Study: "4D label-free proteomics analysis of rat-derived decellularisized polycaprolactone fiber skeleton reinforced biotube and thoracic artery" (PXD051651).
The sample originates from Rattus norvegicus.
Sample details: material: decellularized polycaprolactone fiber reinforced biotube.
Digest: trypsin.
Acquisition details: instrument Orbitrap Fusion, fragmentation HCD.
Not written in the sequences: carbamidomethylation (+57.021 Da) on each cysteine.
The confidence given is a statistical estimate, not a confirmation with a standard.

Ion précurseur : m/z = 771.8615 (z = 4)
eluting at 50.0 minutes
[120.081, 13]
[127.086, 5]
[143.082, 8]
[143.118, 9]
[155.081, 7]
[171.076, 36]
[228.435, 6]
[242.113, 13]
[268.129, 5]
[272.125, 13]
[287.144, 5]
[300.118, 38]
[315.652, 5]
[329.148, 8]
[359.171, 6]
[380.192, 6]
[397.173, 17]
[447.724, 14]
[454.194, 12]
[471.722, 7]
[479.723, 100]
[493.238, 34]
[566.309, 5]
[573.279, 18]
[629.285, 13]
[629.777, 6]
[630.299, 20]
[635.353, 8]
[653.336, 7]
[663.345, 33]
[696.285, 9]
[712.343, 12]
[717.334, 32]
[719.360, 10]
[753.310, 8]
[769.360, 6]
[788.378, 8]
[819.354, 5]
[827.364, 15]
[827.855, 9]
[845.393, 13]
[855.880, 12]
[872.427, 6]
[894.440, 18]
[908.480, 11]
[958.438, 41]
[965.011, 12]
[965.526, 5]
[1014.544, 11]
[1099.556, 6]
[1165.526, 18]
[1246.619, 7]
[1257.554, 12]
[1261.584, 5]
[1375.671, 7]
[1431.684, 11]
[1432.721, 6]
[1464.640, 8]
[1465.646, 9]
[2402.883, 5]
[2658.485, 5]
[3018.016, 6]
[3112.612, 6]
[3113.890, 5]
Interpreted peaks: 479.72 y10(2+), 958.44 y10, 300.12 internal P[Oxidation]GE, 171.08 internal P[Oxidation]G, 493.24 internal P[Oxidation]GPPGA, 663.35 b8, 717.33 y7, 630.30 y6, 894.44 y10-CH4SO, 573.28 y5, 397.17 internal PP[Oxidation]GE, 827.36 y17(2+), 447.72 y10-CH4SO(2+), 629.29 y13(2+), 845.39 y9, 120.08 immonium F, 242.11 internal P[Oxidation]GA, 1257.55 y13, 855.88 y18(2+), 1431.68 b16, 143.12 a2, 143.08 internal P[Oxidation]G-CO, 329.15 internal P[Oxidation]GAS, 788.38 y8, 635.35 a8, 155.08 internal GP, 1246.62 b14, 653.34 y7-CH4SO, 380.19 internal PGPQ, 359.17 y7(2+), 1099.56 b13, 268.13 internal P[Oxidation]GP, 287.14 y5(2+), 127.09 internal GP-CO, 315.65 y6(2+)
Assignment: GLP[Oxidation]GPPGAPGPQGFQGPP[Oxidation]GEP[Oxidation]GEP[Oxidation]GASGPM[Oxidation]GPR (outside chance)
Measured neutral mass: 3083.417 Da